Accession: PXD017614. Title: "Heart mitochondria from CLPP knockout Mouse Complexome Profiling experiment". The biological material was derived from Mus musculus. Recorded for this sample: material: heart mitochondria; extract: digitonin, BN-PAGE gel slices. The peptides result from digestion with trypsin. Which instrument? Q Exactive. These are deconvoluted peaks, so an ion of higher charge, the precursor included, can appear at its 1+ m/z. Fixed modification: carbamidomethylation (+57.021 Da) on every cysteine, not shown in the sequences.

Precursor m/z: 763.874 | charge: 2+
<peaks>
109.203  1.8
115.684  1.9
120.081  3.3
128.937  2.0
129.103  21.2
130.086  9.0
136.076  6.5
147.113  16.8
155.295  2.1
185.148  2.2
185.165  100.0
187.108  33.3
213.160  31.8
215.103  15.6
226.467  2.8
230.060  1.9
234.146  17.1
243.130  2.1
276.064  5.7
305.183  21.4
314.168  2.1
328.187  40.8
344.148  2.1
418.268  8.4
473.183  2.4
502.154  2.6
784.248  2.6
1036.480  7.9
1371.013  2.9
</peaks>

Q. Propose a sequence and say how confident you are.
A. LVDVEEM(+15.99)NYLASK - very high

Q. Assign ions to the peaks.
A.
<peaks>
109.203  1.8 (n/a)
115.684  1.9 (n/a)
120.081  3.3 (n/a)
128.937  2.0 (n/a)
129.103  21.2 (y1-H2O+)
130.086  9.0 (y1-NH3+)
136.076  6.5 (immonium Y)
147.113  16.8 (y1+)
155.295  2.1 (n/a)
185.148  2.2 (n/a)
185.165  100.0 (a2+)
187.108  33.3 (internal-VD-CO)
213.160  31.8 (b2+)
215.103  15.6 (internal-VD)
226.467  2.8 (n/a)
230.060  1.9 (n/a)
234.146  17.1 (y2+)
243.130  2.1 (n/a)
276.064  5.7 (n/a)
305.183  21.4 (y3+)
314.168  2.1 (n/a)
328.187  40.8 (b3+)
344.148  2.1 (internal-DVE)
418.268  8.4 (y4+)
473.183  2.4 (n/a)
502.154  2.6 (n/a)
784.248  2.6 (n/a)
1036.480  7.9 (n/a)
1371.013  2.9 (n/a)
</peaks>

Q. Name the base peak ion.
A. The m/z 185.165 peak is a2+, meaning the first 2 residues (LV), charge 1+, minus CO.